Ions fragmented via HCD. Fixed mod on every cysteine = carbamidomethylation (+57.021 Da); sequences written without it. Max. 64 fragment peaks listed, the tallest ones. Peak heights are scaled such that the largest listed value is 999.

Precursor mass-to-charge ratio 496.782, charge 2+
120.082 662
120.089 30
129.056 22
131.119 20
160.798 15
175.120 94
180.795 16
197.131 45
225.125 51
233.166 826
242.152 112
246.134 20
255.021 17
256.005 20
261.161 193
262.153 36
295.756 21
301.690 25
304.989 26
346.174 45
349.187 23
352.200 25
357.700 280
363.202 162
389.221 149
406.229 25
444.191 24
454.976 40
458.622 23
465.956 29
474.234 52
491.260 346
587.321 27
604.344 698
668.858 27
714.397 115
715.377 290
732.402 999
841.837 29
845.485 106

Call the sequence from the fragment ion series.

The 2+ precursor ion, m/z 496.782, has neutral mass 991.549 Da.

With water plus a proton (19.018) as the starting point, the y ladder from the C-terminus reads:
y1 175.120: +156.102 = R
y2 262.153: +87.033 = S
y3 363.202: +101.049 = T
y4 491.260: +128.058 = Q
y5 604.344: +113.084 = L/I
y6 732.402: +128.058 = Q
y7 845.485: +113.083 = L/I
Subtracting the last y ion from MH+: 147.07 = F

The b series is read from the N-terminus and starts from a proton (1.007):
b2 261.161: +260.154 = a mass that would fit F + L/I
b3 389.221: +128.060 = Q

The peptide assignment is FLQLQTSR, for which the calculated mass is 991.545 Da. Note that the steps do not separate L from I.

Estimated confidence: 0.99
Peaks accounted for: imm F at 120.08 | y1 at 175.12 | a2 at 233.17 | int LQ at 242.15 | y4++ at 246.13 | b2 at 261.16 | y2 at 262.15 | y3-NH3 at 346.17 | y6-H2O++ at 357.70 | y3 at 363.20 | b3 at 389.22 | y4-NH3 at 474.23 | y4 at 491.26 | y5-NH3 at 587.32 | y5 at 604.34 | y6-H2O at 714.40 | y6-NH3 at 715.38 | y6 at 732.40 | y7 at 845.49